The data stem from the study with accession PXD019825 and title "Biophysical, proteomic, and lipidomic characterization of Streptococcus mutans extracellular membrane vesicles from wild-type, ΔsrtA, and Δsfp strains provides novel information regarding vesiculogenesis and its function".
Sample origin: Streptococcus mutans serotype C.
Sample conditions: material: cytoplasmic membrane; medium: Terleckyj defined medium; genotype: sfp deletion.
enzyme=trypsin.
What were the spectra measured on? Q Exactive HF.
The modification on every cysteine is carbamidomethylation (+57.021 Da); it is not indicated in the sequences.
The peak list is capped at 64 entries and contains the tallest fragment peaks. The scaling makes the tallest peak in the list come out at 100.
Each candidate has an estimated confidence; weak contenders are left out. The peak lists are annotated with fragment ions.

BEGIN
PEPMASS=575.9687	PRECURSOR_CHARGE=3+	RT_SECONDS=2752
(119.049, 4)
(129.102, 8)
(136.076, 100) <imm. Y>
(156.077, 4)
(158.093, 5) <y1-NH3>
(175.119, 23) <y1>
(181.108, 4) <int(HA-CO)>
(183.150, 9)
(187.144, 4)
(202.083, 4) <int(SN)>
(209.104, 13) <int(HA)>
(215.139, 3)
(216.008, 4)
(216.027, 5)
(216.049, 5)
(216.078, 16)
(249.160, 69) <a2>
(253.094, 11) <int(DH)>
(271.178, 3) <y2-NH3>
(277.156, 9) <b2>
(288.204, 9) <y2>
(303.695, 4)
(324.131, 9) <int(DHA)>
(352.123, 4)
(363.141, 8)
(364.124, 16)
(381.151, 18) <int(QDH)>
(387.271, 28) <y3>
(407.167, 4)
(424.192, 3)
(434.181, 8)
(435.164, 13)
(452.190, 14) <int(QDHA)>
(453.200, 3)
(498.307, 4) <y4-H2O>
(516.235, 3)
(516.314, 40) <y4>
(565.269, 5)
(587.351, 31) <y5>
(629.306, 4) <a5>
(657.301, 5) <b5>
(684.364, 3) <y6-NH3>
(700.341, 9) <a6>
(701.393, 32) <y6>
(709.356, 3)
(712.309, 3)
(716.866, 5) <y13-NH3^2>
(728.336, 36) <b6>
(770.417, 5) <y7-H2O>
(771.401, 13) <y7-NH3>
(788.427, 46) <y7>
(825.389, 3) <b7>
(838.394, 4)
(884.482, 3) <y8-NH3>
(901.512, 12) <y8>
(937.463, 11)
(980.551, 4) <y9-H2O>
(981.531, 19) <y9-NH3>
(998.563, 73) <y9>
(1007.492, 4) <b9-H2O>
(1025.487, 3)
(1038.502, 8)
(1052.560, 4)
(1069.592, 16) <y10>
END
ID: YIQDHAPLSNAEVIR
Estimated confidence: 99%
Other possibilities: n/a
Mods: none | Molecular formula: C76H120N22O24 | Monoisotopic mass: 1724.8846 Da | Intensity explained: 80% | Backbone bonds with an ion: 11 of 14 | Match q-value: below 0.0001 | Protein's organism: Streptococcus mutans | Measured neutral mass: 1724.884 Da